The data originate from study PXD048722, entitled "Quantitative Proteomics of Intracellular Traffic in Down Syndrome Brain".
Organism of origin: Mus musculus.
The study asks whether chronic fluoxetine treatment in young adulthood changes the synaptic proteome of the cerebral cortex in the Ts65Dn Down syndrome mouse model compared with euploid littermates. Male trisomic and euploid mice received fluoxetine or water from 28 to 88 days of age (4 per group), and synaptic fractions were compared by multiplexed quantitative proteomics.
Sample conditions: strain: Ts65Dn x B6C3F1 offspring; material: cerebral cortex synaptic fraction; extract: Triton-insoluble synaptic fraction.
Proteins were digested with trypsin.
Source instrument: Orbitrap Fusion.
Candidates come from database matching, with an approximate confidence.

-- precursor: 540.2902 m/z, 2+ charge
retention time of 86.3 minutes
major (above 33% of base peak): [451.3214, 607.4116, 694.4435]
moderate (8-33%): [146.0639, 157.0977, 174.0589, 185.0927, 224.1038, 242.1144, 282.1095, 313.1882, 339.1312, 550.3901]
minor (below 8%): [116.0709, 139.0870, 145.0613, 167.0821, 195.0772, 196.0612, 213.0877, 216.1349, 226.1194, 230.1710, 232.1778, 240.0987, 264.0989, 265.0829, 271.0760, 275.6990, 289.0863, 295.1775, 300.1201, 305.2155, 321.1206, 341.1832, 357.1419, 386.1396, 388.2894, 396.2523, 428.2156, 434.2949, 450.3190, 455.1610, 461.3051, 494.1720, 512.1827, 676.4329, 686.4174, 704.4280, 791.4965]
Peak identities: y1 +K[TMTpro] = 451.3214 | y2 +V = 550.3901 | y3 +G = 607.4116 | y4 +S = 694.4435 | y5 +P = 791.4965 | y5++ = 396.2523 | b1 +[Acetyl]-M = 174.0589 | b2 +D = 289.0863 | b3 +P = 386.1396 | y1-NH3 = 434.2949 | y4-H2O = 676.4329 | b2-H2O = 271.0760 | b4-H2O = 455.1610 | b5-H2O = 512.1827 | a1 = 146.0639 | int SG = 145.0613 | int GV = 157.0977 | int PS-H2O = 167.0821 | int PS = 185.0927 | int DP = 213.0877 | int PSG-H2O = 224.1038 | int PSG = 242.1144 | int DPS-H2O = 282.1095 | int DPS = 300.1201 | int PSGV = 341.1832 | int DPSG = 357.1419 | intact tag = 305.2155
Top candidate: [Acetyl]-MDPSGVK[TMTpro] (prob. 0.99)
Calculated monoisotopic mass: 1078.5653 Da; Precursor mass error: +0.5 ppm; Backbone bonds with an ion: 6 of 6; Species: Mus musculus; Observed mass: 1078.566 Da